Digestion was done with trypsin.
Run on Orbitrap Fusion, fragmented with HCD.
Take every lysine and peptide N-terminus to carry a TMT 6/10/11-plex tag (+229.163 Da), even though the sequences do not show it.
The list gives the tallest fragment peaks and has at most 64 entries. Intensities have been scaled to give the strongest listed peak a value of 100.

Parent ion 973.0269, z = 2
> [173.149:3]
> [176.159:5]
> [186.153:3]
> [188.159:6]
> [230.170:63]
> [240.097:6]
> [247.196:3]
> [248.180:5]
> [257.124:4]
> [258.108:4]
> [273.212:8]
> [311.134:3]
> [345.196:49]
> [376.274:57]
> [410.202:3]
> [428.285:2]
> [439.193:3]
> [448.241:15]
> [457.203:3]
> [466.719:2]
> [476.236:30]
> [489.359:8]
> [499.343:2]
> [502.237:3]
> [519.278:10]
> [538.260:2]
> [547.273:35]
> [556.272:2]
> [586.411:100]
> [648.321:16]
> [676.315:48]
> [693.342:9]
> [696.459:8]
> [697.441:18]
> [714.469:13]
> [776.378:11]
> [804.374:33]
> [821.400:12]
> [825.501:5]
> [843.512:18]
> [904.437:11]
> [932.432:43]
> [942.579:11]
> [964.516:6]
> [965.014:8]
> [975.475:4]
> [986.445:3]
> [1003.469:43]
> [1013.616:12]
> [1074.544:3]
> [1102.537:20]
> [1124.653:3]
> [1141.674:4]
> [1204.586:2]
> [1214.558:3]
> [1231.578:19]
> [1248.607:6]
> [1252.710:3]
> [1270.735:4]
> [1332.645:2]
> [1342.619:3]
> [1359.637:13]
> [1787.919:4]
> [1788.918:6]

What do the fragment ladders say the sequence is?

With m/z 973.0269 and charge 2+, the precursor has a neutral mass of 1944.039 Da.

y series (read from the C-terminus; start 19.018, water plus a proton):
y1 376.274: +357.256 = K(+229.16)
y2 489.359: +113.085 = L/I
y3 586.411: +97.052 = P
y4 714.469: +128.058 = Q
y5 843.512: +129.043 = E
y6 942.579: +99.067 = V
y7 1013.616: +71.037 = A
y8 1141.674: +128.058 = Q
Gap from the last y ion to MH+: 803.37 = an unread stretch

Here is the b series, read from the N-terminus and starting from a proton (1.007):
b1 345.196: +344.189 = D with the terminal +229.16
b2 476.236: +131.040 = M
b3 547.273: +71.037 = A
b4 676.315: +129.042 = E
b5 804.374: +128.059 = Q
b6 932.432: +128.058 = Q
b7 1003.469: +71.037 = A
b8 1102.537: +99.068 = V
b9 1231.578: +129.041 = E
b10 1359.637: +128.059 = Q
Going from the last b ion to the whole peptide (MH+ minus water): 567.40 = an unread stretch

Matched to DMAEQQAVEQPLK, 1944.039 Da calc. Caveat: nothing in these steps tells L from I.

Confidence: 99%
Annotation: y(1) = 376.274, y(2) = 489.359, y(3) = 586.411, y(4) = 714.469, y(5) = 843.512, y(6) = 942.579, y(7) = 1013.616, y(8) = 1141.674, b(1) = 345.196, b(2) = 476.236, b(3) = 547.273, b(4) = 676.315, b(5) = 804.374, b(6) = 932.432, b(7) = 1003.469, b(8) = 1102.537, b(9) = 1231.578, b(10) = 1359.637, y(4)-H2O = 696.459, y(4)-NH3 = 697.441, y(5)-H2O = 825.501, y(8)-NH3 = 1124.653, y(9)-NH3 = 1252.710, b(7)-NH3 = 986.445, b(9)-NH3 = 1214.558, b(10)-NH3 = 1342.619, a(2) = 448.241, a(3) = 519.278, a(4) = 648.321, a(5) = 776.378, a(6) = 904.437, a(7) = 975.475, a(8) = 1074.544, p-NH3++ = 964.516, int(EQ-H2O) = 240.097, int(QQ) = 257.124, int(EQ) = 258.108, int(AEQQ) = 457.203, cleaved tag = 230.170, p-NH3++ isotope = 965.014